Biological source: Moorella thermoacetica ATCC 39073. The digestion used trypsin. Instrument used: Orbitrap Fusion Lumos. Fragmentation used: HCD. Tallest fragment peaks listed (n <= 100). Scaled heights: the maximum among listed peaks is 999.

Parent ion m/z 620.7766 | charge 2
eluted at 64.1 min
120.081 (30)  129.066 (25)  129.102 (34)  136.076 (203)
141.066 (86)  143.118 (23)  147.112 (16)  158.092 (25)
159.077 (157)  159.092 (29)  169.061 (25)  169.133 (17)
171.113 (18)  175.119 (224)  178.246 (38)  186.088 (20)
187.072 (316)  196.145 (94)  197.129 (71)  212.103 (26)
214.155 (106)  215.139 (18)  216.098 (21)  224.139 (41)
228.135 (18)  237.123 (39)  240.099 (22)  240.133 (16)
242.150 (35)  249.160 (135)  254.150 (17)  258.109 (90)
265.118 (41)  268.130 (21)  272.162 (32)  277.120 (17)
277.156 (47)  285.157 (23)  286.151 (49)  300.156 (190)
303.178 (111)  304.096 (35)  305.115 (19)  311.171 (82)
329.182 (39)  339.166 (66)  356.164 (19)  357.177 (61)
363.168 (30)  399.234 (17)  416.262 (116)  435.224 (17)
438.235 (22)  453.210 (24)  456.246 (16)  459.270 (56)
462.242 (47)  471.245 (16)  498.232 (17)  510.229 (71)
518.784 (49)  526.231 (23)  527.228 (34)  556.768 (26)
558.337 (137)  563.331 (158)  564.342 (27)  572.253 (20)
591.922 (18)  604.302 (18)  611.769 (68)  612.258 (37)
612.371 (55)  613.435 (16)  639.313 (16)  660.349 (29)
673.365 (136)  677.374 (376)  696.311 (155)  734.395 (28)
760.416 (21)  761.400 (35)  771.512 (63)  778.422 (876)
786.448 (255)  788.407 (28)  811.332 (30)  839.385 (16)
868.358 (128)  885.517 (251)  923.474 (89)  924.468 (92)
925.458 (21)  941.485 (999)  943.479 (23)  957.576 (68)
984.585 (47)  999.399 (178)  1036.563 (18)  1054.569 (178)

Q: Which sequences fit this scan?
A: QIMGDWGYDR, near certain, 99%

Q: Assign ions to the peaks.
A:
  136.076 imm(Y)
  158.092 y1-NH3
  159.092 imm(W)
  175.119 y1
  214.155 a2
  224.139 b2-H2O
  242.150 b2
  356.164 b3-NH3
  453.210 y3
  510.229 y4
  527.228 b5-H2O
  611.769 p-H2O²⁺
  612.258 p-NH3²⁺
  696.311 y5
  811.332 y6
  868.358 y7
  999.399 y8
Probable co-eluting peptide: GEIYTNFIQR/2 at m/z 620.82, with b2 187.072, b3 300.156, y2 303.178, y3 416.262, y4 563.331, y5 677.374, y6 778.422, y7 941.485, y8 1054.569